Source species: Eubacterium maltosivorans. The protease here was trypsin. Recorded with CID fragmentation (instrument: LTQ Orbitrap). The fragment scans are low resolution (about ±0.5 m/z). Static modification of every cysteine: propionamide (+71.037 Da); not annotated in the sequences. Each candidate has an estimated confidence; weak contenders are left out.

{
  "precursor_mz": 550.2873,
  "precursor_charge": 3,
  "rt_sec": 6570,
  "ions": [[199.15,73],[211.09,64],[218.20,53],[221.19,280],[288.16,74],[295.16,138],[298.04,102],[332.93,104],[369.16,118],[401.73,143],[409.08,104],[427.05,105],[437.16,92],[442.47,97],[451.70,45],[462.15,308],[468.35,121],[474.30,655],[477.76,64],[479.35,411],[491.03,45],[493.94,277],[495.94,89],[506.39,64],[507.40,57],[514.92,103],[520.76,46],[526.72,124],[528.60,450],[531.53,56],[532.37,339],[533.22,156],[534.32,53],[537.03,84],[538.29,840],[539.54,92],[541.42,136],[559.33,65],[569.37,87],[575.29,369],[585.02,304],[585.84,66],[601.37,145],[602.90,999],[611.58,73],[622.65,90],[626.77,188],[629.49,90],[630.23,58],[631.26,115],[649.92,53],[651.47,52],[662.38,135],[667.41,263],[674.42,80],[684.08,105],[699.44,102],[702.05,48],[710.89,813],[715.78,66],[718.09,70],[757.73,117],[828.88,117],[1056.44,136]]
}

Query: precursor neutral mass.
Computed: 1647.840 Da. Method: (m/z − 1.00728) × 3.

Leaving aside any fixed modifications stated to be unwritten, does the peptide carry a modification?
Nope.

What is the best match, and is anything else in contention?
EVSESMLAKVLEDAK 0.99

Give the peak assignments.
{"218.20": "y2", "332.93": "y3", "462.15": "y4", "575.29": "y5", "674.42": "y6", "401.73": "y7++", "437.16": "y8++", "493.94": "y9++", "559.33": "y10++", "602.90": "y11++", "667.41": "y12++", "710.89": "y13++", "474.30": "y13+++", "532.37": "b5", "702.05": "y13-H2O++", "211.09": "b2-H2O", "298.04": "b3-H2O", "479.35": "b9-H2O++", "649.92": "b12-H2O++", "533.22": "b5 13C"}